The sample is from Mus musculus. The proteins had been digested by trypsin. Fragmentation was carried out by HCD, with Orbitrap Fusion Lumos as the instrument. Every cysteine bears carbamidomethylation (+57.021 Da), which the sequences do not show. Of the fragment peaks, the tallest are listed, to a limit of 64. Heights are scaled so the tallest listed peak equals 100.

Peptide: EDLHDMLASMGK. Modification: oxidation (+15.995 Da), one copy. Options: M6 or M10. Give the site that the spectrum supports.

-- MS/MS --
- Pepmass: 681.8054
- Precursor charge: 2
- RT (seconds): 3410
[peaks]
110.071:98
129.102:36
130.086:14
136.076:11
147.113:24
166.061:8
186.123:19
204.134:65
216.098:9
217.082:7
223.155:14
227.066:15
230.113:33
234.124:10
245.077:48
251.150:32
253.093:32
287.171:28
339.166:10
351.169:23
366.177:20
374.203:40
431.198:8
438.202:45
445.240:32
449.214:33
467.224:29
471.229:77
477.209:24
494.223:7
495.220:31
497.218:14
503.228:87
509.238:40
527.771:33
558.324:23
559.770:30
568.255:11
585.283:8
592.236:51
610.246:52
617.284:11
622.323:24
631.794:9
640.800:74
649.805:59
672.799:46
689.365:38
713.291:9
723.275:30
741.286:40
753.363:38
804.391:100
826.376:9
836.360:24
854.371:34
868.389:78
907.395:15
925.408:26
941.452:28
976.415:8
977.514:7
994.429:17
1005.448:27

Placement on M10 fits y_4 at 438.202, y_5 at 509.238 and b_6 at 741.286; placement on M6 does not. Assigned site M10: EDLHDMLASM[+15.9949]GK.

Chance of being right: 99%
Interpreted peaks:
- 804.39: y_8-CH4SO
- 110.07: immonium H
- 503.23: y_9 2+
- 868.39: y_8
- 471.23: y_9-CH4SO 2+
- 204.13: y_2
- 649.81: precursor-CH4SO 2+
- 610.25: b_5
- 592.24: b_5-H2O
- 245.08: b_2
- 672.80: precursor-H2O 2+
- 438.20: y_4
- 374.20: y_4-CH4SO
- 741.29: b_6
- 509.24: y_5
- 689.37: y_7-CH4SO
- 753.36: y_7
- 129.10: y_1-H2O
- 854.37: b_7
- 527.77: y_10-CH4SO 2+
- 251.15: int(LH)
- 445.24: y_5-CH4SO
- 253.09: int(HD)
- 495.22: b_4
- 723.28: b_6-H2O
- 559.77: y_10 2+
- 467.22: a_4
- 941.45: y_9-CH4SO
- 287.17: y_3-CH4SO
- 1005.45: y_9
- 925.41: b_8
- 622.32: y_6
- 477.21: b_4-H2O
- 147.11: y_1
- 836.36: b_7-H2O
- 351.17: y_3
- 558.32: y_6-CH4SO
- 366.18: int(DLH)
- 186.12: y_2-H2O
- 994.43: b_9-H2O
- 227.07: b_2-H2O
- 907.40: b_8-H2O
- 130.09: y_1-NH3
- 497.22: int(LHDM)
- 223.16: int(LH-CO)
- 617.28: y_11 2+
- 713.29: a_6
- 826.38: a_7
- 585.28: y_11-CH4SO 2+
- 431.20: int(DMLA)
- 217.08: a_2
- 494.22: y_9-H2O 2+